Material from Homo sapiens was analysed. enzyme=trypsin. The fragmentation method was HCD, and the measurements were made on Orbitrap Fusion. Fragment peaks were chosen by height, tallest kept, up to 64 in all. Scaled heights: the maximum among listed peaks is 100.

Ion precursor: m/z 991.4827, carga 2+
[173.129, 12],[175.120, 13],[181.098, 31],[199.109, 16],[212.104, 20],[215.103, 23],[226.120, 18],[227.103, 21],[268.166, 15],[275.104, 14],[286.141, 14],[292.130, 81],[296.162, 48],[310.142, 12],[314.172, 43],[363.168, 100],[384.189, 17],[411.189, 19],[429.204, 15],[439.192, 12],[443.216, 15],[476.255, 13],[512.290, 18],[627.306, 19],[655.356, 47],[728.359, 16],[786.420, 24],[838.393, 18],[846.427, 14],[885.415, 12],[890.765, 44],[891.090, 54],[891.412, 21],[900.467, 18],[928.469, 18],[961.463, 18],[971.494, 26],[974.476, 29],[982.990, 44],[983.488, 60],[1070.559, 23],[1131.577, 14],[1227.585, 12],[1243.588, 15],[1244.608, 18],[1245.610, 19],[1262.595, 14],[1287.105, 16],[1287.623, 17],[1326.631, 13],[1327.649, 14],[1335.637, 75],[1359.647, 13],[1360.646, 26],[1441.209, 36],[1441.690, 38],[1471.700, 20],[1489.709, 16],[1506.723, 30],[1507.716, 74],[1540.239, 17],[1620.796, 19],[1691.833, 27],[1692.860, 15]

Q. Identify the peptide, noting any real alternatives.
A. YQAIFDNTTSLTDKHLD
Probability: 99%

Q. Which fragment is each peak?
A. b3 (363.168); b2 (292.130); y13 (1506.723); y5 (627.306); y11 13C (1245.610); y8 (928.469); y11 (1244.608); y4 (512.290); y3 (384.189); y6 (728.359); y13-17 (1489.709); b2-17 (275.104); b4 (476.255); y12 (1359.647); y11-17 (1227.585)

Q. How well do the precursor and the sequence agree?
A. The m/z calculates to 991.4787, so the error is +4.0 ppm.

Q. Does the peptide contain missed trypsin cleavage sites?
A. Uncut after K14; total 1.